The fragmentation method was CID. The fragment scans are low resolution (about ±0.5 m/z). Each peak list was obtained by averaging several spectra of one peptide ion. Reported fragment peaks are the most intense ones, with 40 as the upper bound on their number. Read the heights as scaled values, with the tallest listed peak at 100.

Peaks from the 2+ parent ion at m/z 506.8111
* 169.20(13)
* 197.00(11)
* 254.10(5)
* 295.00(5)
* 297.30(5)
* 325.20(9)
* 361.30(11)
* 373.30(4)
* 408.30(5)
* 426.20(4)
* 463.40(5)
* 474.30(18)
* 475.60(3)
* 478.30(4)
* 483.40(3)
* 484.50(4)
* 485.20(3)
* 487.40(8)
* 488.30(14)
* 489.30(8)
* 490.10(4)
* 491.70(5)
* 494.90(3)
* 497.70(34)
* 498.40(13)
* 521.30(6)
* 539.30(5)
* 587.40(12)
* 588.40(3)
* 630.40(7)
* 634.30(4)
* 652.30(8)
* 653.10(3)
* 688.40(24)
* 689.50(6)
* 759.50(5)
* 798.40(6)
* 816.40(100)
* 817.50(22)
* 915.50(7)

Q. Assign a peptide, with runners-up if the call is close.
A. PVGATLLSVR
Probability: 0.99

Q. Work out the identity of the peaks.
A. 169.20 = a2 | 197.00 = b2 | 254.10 = b3 | 297.30 = a4 | 325.20 = b4 | 361.30 = y3 | 408.30 = b5-H2O | 426.20 = b5 | 474.30 = y4 | 497.70 = parent-H2O²⁺ | 521.30 = b6-H2O | 539.30 = b6 | 587.40 = y5 | 588.40 = y5 isotope | 634.30 = b7-H2O | 652.30 = b7 | 688.40 = y6 | 689.50 = y6 isotope | 759.50 = y7 | 798.40 = y8-H2O | 816.40 = y8 | 817.50 = y8 isotope | 915.50 = y9